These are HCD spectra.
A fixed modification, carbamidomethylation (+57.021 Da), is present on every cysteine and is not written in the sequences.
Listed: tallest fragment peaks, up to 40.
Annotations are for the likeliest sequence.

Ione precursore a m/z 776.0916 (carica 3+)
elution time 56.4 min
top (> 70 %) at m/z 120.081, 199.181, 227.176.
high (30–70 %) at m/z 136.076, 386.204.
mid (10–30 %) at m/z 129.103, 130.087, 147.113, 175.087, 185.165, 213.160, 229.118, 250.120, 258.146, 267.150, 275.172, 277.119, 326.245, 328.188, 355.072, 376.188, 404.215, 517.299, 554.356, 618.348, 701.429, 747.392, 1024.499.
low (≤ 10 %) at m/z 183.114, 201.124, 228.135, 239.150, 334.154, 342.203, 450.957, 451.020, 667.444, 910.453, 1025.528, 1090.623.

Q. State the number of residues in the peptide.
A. 19 residues.

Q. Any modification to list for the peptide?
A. Nope.

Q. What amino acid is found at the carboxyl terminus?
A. Residue: lysine (K).

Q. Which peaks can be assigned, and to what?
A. 120.08: imm(F), 129.10: y1-H2O, 130.09: y1-NH3, 136.08: imm(Y), 147.11: y1, 185.17: int LV-CO, 199.18: a2, 201.12: int LD-CO, 213.16: int LV, 227.18: b2, 228.14: int LN, 229.12: int LD, 258.15: y2-NH3, 275.17: y2, 277.12: int FE, 326.25: b3, 328.19: int VLD, 342.20: int LDI, 376.19: int DIF, 386.20: y3-H2O, 404.22: y3, 517.30: y4, 554.36: b5, 618.35: y5, 667.44: b6, 747.39: y6, 910.45: y7, 1024.50: y8, 1090.62: b9

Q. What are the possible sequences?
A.
- ILVLDIFFEVLNYETIEQK (very high, 99%)

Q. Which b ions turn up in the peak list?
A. b2, b3, b5, b6 and b9.